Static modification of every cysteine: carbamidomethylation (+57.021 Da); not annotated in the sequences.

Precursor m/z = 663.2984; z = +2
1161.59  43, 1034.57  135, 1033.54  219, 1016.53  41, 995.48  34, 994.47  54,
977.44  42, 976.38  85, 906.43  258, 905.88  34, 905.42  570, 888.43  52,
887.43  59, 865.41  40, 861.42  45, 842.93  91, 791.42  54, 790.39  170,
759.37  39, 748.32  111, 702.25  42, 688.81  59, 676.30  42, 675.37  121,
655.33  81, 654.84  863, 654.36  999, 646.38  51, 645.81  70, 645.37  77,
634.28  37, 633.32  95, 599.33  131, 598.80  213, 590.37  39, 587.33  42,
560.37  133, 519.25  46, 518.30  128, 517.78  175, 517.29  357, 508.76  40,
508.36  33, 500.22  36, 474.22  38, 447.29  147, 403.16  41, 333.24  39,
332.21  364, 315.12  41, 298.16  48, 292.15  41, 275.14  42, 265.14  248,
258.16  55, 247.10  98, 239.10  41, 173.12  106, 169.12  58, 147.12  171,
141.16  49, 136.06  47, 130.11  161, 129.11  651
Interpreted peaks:
y1-H2O: 129.11
imm Y: 136.06
y1: 147.12
y2-NH3: 258.16
a2: 265.14
y3-NH3: 315.12
y3: 332.21
b3-H2O: 403.16
y4: 447.29
y9^2: 517.29
y5: 560.37
y10^2: 598.80
b5-H2O: 633.32
precursor-H2O^2: 654.36
y6: 675.37
y6 13C: 676.30
b6-H2O: 748.32
y7: 790.39
y7 13C: 791.42
b7-H2O: 861.42
y8-H2O: 887.43
y8: 905.42
b8-H2O: 976.38
b8: 994.47
b8 13C: 995.48
y9-NH3: 1016.53
y9: 1033.54
y9 13C: 1034.57
b10-H2O: 1161.59
Potential peptides:
* EYKDDDIDGQK: firm
Chemical formula: C55H84N14O24; Monoisotopic mass: 1324.5783 Da; Precursor mass error: +3.0 ppm; Bonds covered: 9 of 10; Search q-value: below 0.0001; Source protein: Isoleucine--tRNA ligase (Nmar_1120, A9A4N8); Position in protein: 1049-1059; Protein's organism: Nitrosopumilus maritimus; Neutral mass: 1324.582 Da

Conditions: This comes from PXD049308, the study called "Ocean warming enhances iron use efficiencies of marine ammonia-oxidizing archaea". The sample derives from Nitrosopumilus maritimus SCM1. Recorded for this sample: strain: SCM1; material: whole cells; medium: trace metal clean medium with 1 mM ammonia. Protein cleavage by trypsin. Spectra were acquired on Orbitrap Fusion. Low-resolution MS/MS; allow 0.5 m/z on fragment masses.